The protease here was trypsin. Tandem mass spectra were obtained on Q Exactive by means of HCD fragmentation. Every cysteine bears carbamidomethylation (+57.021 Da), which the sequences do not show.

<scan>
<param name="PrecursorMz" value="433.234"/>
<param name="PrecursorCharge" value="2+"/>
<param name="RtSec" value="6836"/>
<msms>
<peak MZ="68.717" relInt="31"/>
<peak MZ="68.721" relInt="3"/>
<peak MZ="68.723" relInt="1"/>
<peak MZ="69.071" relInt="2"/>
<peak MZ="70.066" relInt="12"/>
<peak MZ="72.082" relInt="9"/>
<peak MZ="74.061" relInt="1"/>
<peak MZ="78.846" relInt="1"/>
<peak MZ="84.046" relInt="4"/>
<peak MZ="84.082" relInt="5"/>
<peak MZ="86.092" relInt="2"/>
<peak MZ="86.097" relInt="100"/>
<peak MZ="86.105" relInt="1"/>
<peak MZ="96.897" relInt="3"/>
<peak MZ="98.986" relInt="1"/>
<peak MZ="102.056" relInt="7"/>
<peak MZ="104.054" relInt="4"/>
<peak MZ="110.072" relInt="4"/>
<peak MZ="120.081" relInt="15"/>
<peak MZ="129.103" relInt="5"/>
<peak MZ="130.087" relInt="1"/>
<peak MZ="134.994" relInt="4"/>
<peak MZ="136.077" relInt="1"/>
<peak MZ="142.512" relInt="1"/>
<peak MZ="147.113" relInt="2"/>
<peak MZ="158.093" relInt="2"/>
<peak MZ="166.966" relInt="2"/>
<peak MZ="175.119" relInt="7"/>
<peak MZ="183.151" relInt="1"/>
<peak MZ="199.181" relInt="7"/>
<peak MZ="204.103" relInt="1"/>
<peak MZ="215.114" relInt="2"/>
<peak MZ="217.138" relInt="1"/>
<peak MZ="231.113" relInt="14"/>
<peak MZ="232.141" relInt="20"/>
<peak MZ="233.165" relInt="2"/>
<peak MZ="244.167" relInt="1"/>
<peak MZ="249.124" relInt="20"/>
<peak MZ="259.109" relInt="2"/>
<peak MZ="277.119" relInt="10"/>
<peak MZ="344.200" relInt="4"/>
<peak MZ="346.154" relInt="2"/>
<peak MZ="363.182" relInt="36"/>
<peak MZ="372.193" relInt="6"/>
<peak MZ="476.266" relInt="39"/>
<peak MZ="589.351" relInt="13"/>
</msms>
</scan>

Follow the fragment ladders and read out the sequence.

Precursor m/z = 433.234, charge = 2+, neutral mass = 864.453 Da.

The y-ion series, read from the C-terminus, with a start of 19.018 (water plus a proton):
y1 175.119: +156.101 = R
y2 232.141: +57.022 = G
y3 363.182: +131.041 = M
y4 476.266: +113.084 = L/I
y5 589.351: +113.085 = L/I
Beyond the last y ion, up to the whole peptide (MH+): 276.11 = possibly E + F (order not shown)

Partial sequence: [gap 276.11]LLMGR. Each L may be isoleucine.

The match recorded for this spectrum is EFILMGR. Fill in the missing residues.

Gap 276.11 -> EF (276.111)
Peptide mass: 864.453 Da (calculated).

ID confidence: 99%
Ions assigned:
| m/z | ion |
|---|---|
| 84.05 | E-H2O immonium |
| 86.10 | L/I immonium |
| 102.06 | a1 |
| 104.05 | M immonium |
| 120.08 | F immonium |
| 158.09 | y1-NH3 |
| 175.12 | y1 |
| 215.11 | y2-NH3 |
| 232.14 | y2 |
| 249.12 | a2 |
| 259.11 | b2-H2O |
| 277.12 | b2 |
| 346.15 | y3-NH3 |
| 363.18 | y3 |
| 372.19 | b3-H2O |
| 476.27 | y4 |
| 589.35 | y5 |